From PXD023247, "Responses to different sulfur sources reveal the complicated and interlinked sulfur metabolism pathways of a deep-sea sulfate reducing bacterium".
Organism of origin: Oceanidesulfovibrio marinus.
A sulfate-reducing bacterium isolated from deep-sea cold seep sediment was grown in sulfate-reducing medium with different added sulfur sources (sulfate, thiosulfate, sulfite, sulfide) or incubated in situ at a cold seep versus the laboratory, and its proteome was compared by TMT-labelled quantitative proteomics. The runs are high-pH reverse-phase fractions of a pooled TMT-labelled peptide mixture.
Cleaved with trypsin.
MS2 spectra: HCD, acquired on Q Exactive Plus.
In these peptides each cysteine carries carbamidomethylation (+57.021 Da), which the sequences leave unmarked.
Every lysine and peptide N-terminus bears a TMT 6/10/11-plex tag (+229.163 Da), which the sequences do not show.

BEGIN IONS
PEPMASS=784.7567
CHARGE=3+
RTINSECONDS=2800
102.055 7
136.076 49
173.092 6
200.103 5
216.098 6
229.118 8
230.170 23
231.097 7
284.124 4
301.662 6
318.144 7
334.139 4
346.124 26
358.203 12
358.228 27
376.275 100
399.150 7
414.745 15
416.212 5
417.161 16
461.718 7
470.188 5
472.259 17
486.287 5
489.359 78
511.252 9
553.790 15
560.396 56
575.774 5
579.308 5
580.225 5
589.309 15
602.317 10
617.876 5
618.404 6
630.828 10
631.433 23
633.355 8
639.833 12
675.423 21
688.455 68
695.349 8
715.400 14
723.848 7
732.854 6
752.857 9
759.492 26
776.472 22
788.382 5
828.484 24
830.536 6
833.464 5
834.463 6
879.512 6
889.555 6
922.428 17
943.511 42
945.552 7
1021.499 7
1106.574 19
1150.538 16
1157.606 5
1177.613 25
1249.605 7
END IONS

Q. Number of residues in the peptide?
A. 18 residues.

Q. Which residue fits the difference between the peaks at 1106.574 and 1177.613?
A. The step is 71.039; alanine (A) has residue mass 71.037 and matches it.

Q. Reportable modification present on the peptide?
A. Yes. To be listed: oxidation on M3.

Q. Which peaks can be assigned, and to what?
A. 102.055: imm(E) | 136.076: imm(Y) | 173.092: int(AT) | 200.103: int(AAG) | 229.118: int(LD) | 230.170: intact tag | 231.097: int(TE) | 346.124: int(TED) | 358.228: b(1) | 376.275: y(1) | 417.161: int(ATED) | 489.359: y(2) | 560.396: y(3) | 602.317: b(3) | 631.433: y(4) | 688.455: y(5) | 715.400: b(4) | 759.492: y(6) | 828.484: b(5) | 830.536: y(7) | 879.512: b(6)-CH4SO | 943.511: b(6) | 945.552: y(8) | 1106.574: b(7) | 1177.613: b(8)

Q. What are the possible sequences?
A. QPM[Oxidation]LLDYATEDAAGAALK 0.99

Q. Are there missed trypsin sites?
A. None present.